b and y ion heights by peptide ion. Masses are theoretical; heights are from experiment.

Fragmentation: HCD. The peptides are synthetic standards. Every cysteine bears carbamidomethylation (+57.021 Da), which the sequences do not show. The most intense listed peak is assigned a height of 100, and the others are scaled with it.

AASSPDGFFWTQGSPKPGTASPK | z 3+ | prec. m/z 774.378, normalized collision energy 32
143.081; 81 <b2> | 147.113; 7 <y1> | 230.114; 38 <b3> |
244.166; 60 <y2> | 317.146; 9 <b4> | 329.182; 4 <y7 2+> |
331.198; 20 <y3> | 402.235; 4 <y4> | 414.198; 8 <b5> |
441.756; 7 <y9 2+> | 485.272; 4 <y10 2+> | 503.282; 4 <y5> |
513.783; 5 <y11 2+> | 529.225; 2 <b6> | 560.304; 3 <y6> |
577.812; 11 <y12 2+> | 628.336; 34 <y13 2+> | 657.357; 84 <y7> |
721.375; 50 <y14 2+> | 733.315; 2 <b8> | 785.452; 4 <y8> |
794.910; 59 <y15 2+> | 868.444; 15 <y16 2+> | 881.415; 2 <b17 2+> |
882.504; 50 <y9> | 896.954; 51 <y17 2+> | 954.468; 40 <y18 2+> |
969.536; 14 <y10> | 1002.994; 100 <y19 2+> | 1026.558; 40 <y11> |
1046.510; 11 <y20 2+> | 1090.026; 12 <y21 2+> | 1154.616; 16 <y12> |
1255.664; 39 <y13> | 1441.743; 21 <y14> | 1588.812; 7 <y15> |
1761.823; 2 <b17>

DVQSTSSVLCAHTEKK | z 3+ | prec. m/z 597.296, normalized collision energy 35
147.113; 100 <y1> | 215.103; 62 <b2> | 275.208; 46 <y2> |
343.161; 27 <b3> | 404.250; 10 <y3> | 430.193; 6 <b4> |
437.216; 13 <y7 2+> | 493.758; 30 <y8 2+> | 505.298; 39 <y4> |
543.292; 22 <y9 2+> | 586.808; 29 <y10 2+> | 630.324; 41 <y11 2+> |
680.848; 28 <y12 2+> | 713.394; 35 <y6> | 724.364; 43 <y13 2+> |
788.393; 9 <y14 2+> | 873.425; 77 <y7> | 986.509; 77 <y8> |
1085.577; 15 <y9> | 1172.609; 12 <y10> | 1259.641; 11 <y11>

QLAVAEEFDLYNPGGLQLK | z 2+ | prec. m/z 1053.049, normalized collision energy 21
147.113; 5 <y1> | 260.197; 14 <y2> | 388.255; 18 <y3> |
412.255; 19 <b4> | 483.293; 16 <b5> | 558.361; 9 <y5> |
612.335; 10 <b6> | 712.435; 100 <y7> | 741.378; 19 <b7> |
826.478; 64 <y8> | 888.446; 20 <b8> | 989.541; 50 <y9> |
1003.473; 14 <b9> | 1102.625; 20 <y10> | 1116.557; 21 <b10> |
1217.652; 27 <y11> | 1279.620; 23 <b11> | 1364.721; 26 <y12> |
1393.663; 29 <b12> | 1493.763; 22 <y13> | 1622.806; 18 <y14> |
1693.843; 13 <y15>

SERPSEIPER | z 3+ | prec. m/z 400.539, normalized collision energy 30
175.119; 24 <y1> | 201.111; 13 <y3 2+> | 217.082; 3 <b2> |
279.138; 3 <b5 2+> | 304.162; 6 <y2> | 343.659; 4 <b6 2+> |
373.183; 8 <b3> | 401.214; 100 <y3> | 470.236; 4 <b4> |
492.267; 6 <y8 2+> | 514.298; 4 <y4> | 556.788; 2 <y9 2+> |
557.268; 6 <b5> | 686.310; 55 <b6> | 799.394; 2 <b7>

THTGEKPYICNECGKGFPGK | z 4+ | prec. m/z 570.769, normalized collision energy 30
147.113; 17 <y1> | 204.134; 9 <y2> | 239.114; 100 <b2> |
301.187; 41 <y3> | 340.162; 14 <b3> | 345.700; 2 <y7 2+> |
376.190; 5 <b7 2+> | 397.183; 2 <b4> | 425.716; 11 <y8 2+> |
448.255; 2 <y4> | 457.722; 6 <b8 2+> | 490.237; 2 <y9 2+> |
505.277; 21 <y5> | 514.264; 4 <b9 2+> | 526.226; 11 <b5> |
542.918; 32 <y14 3+> | 547.258; 5 <y10 2+> | 585.617; 5 <y15 3+> |
594.279; 4 <b10 2+> | 611.607; 3 <b16 3+> | 627.274; 26 <y11 2+> |
633.372; 3 <y6> | 647.638; 20 <y17 3+> | 651.301; 7 <b11 2+> |
654.321; 8 <b6> | 660.629; 3 <b17 3+> | 681.320; 92 <y18 3+> |
683.816; 19 <y12 2+> | 690.393; 12 <y7> | 711.988; 6 <b19 3+> |
715.822; 4 <b12 2+> | 765.347; 10 <y13 2+> | 813.874; 28 <y14 2+> |
824.348; 2 <b14 2+> | 850.424; 8 <y8> | 970.953; 2 <y17 2+> |
979.467; 3 <y9> | 1093.510; 3 <y10> | 1253.540; 2 <y11>

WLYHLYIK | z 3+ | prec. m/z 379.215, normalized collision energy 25
147.113; 39 <y1> | 260.197; 19 <y2> | 268.676; 5 <y4 2+> |
300.171; 4 <b2> | 300.650; 1 <b4 2+> | 337.205; 55 <y5 2+> |
418.737; 66 <y6 2+> | 423.260; 38 <y3> | 438.724; 2 <b6 2+> |
463.234; 1 <b3> | 475.279; 100 <y7 2+> | 536.344; 48 <y4> |
600.293; 3 <b4> | 673.403; 50 <y5> | 713.377; 2 <b5> |
836.466; 15 <y6> | 876.440; 2 <b6>

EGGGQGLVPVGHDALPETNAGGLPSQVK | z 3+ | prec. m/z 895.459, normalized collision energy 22
147.113; 3 <y1> | 558.325; 20 <y5> | 599.278; 4 <b7> |
637.810; 3 <b14 2+> | 649.341; 74 <y13 2+> | 694.352; 25 <b15 2+> |
698.347; 17 <b8> | 705.883; 3 <y14 2+> | 728.430; 2 <y7> |
742.878; 3 <b16 2+> | 785.452; 23 <y8> | 807.400; 3 <b17 2+> |
856.489; 9 <y9> | 857.923; 9 <b18 2+> | 914.945; 4 <b19 2+> |
950.463; 15 <b20 2+> | 970.532; 10 <y10> | 994.016; 100 <y20 2+> |
1043.550; 30 <y21 2+> | 1064.027; 8 <b23 2+> | 1071.579; 8 <y11> |
1100.092; 8 <y22 2+> | 1128.603; 30 <y23 2+> | 1203.575; 3 <b13> |
1269.633; 4 <b27 2+> | 1297.675; 38 <y13> | 1387.696; 23 <b15>

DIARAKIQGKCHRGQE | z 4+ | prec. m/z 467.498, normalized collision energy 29
148.060; 25 <y1> | 229.118; 6 <b2> | 384.740; 6 <b7 2+> |
404.868; 6 <y10 3+> | 486.227; 9 <y8 2+> | 489.242; 5 <y4> |
512.284; 4 <b13 3+> | 523.279; 6 <y13 3+> | 546.958; 100 <y14 3+> |
550.257; 22 <y9 2+> | 573.978; 36 <b15 3+> | 584.653; 9 <y15 3+> |
606.799; 14 <y10 2+> | 626.300; 5 <y5> | 655.389; 14 <b6>

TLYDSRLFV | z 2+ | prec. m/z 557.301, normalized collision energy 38
118.086; 3 <y1> | 215.139; 19 <b2> | 265.155; 5 <y2> |
378.202; 1 <b3> | 378.239; 1 <y3> | 534.340; 3 <y4> |
621.372; 100 <y5> | 736.399; 40 <y6> | 849.446; 2 <b7> |
899.462; 92 <y7> | 1012.546; 4 <y8>

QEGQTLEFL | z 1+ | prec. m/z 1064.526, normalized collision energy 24
443.188; 29 <b4> | 544.236; 30 <b5> | 657.320; 62 <b6> |
786.363; 100 <b7> | 807.425; 16 <y7> | 933.431; 73 <b8>

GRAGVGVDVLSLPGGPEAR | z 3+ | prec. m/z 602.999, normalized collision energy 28
175.119; 2 <y1> | 246.156; 2 <y2> | 342.177; 30 <y7 2+> |
356.690; 3 <b8 2+> | 398.719; 4 <y8 2+> | 406.225; 5 <b9 2+> |
441.257; 2 <b5> | 462.767; 3 <b10 2+> | 472.251; 2 <y4> |
498.278; 1 <b6> | 506.283; 4 <b11 2+> | 529.273; 3 <y5> |
548.311; 5 <y11 2+> | 586.294; 9 <y6> | 597.347; 5 <b7> |
683.347; 100 <y7> | 712.374; 13 <b8> | 761.915; 2 <y16 2+> |
796.431; 5 <y8> | 797.433; 5 <y17 2+> | 811.442; 13 <b9> |
883.463; 12 <y9> | 924.526; 4 <b10> | 996.547; 2 <y10> |
1011.558; 6 <b11> | 1124.642; 8 <b12>

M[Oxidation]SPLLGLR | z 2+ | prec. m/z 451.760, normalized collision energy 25
175.119; 3 <y1> | 235.075; 40 <b2> | 288.203; 1 <y2> |
332.127; 1 <b3> | 334.726; 40 <y6 2+> | 345.224; 20 <y3> |
378.242; 1 <y7 2+> | 445.212; 4 <b4> | 458.309; 23 <y4> |
558.296; 1 <b5> | 571.393; 9 <y5> | 615.317; 1 <b6> |
668.445; 100 <y6> | 728.401; 1 <b7> | 755.477; 8 <y7>

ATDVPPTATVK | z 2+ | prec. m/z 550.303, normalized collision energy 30
147.113; 3 <y1> | 173.092; 7 <b2> | 288.119; 34 <b3> |
308.687; 1 <y6 2+> | 347.229; 1 <y3> | 357.213; 14 <y7 2+> |
387.187; 6 <b4> | 418.266; 1 <y4> | 616.366; 8 <y6> |
713.419; 100 <y7> | 812.488; 5 <y8> | 927.515; 10 <y9>